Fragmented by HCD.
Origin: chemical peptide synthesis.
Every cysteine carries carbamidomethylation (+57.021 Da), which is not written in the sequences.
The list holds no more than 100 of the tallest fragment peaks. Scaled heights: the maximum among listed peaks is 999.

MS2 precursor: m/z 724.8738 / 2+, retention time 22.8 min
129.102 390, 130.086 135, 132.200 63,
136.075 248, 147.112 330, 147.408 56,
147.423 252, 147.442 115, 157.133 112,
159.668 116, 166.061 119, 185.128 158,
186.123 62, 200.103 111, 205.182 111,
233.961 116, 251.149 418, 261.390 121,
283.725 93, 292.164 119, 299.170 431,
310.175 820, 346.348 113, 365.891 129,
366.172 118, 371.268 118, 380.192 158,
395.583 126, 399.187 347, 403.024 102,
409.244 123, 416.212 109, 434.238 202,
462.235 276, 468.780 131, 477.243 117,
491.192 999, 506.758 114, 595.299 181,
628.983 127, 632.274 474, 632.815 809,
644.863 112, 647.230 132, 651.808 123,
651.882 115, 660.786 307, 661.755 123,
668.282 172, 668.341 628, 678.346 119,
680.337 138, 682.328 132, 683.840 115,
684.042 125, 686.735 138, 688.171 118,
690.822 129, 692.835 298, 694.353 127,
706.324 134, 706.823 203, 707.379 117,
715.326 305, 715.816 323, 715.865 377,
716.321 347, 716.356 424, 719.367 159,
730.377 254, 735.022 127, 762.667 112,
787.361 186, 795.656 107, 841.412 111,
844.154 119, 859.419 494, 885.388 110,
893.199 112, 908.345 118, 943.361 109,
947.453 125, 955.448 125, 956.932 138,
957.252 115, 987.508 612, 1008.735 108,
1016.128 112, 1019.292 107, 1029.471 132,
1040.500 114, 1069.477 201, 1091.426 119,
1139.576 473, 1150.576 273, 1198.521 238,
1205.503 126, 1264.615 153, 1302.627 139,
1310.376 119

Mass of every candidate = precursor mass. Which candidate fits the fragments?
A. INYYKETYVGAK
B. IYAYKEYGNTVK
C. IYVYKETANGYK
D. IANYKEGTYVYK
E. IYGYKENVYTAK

D, i.e. IANYKEGTYVYK.

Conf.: secure
Peak labels: 147.11 = y1, 310.18 = y2, 409.24 = y3, 730.38 = y6, 859.42 = y7, 987.51 = y8, 1150.58 = y9, 1264.62 = y10, 632.82 = y10^2, 668.34 = y11^2, 185.13 = b2, 299.17 = b3, 462.24 = b4, 719.37 = b6, 1040.50 = b9, 1139.58 = b10, 1302.63 = b11, 129.10 = y1-H2O, 130.09 = y1-NH3, 292.16 = y2-H2O, 841.41 = y7-H2O, 380.19 = b7-NH3^2, 157.13 = a2, 434.24 = a4, 715.87 = precursor-H2O^2, 716.36 = precursor-NH3^2, 416.21 = internal-KEGT, 477.24 = internal-ANYK, 136.08 = immonium Y